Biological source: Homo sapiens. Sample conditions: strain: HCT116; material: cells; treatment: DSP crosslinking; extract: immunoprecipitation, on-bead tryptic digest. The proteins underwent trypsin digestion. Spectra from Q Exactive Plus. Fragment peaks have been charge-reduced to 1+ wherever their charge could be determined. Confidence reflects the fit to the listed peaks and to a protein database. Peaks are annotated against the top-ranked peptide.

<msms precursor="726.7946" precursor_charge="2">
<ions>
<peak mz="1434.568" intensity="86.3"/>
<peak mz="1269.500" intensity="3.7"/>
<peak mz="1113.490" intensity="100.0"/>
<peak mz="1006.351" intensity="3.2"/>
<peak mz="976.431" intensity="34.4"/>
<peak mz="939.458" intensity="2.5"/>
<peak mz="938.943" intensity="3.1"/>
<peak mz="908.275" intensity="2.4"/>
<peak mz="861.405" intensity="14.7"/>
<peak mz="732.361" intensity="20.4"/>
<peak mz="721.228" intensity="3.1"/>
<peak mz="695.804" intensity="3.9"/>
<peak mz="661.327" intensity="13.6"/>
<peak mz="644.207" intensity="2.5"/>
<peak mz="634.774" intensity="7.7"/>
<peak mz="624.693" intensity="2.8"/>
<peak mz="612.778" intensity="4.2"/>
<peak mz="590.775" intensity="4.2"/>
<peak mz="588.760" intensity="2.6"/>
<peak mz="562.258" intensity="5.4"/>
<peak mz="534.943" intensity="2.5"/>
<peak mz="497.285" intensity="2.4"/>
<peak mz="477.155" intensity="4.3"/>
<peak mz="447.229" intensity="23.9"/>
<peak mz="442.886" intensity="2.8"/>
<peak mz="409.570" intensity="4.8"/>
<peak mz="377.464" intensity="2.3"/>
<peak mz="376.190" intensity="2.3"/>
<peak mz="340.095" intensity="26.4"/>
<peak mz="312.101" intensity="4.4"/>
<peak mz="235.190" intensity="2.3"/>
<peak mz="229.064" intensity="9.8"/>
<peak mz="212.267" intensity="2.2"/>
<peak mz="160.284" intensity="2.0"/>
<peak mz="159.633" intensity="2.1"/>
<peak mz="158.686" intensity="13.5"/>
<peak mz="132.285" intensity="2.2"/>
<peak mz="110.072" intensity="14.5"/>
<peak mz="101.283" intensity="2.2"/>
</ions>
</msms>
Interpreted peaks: 732.36 y6 | 661.33 y5 | 721.23 b6
Sequences that fit:
* (ac)-MGDEMDAM(ox)IPER - toss-up, 60%
* other - toss-up, 40%
Observed mass: 1451.575 Da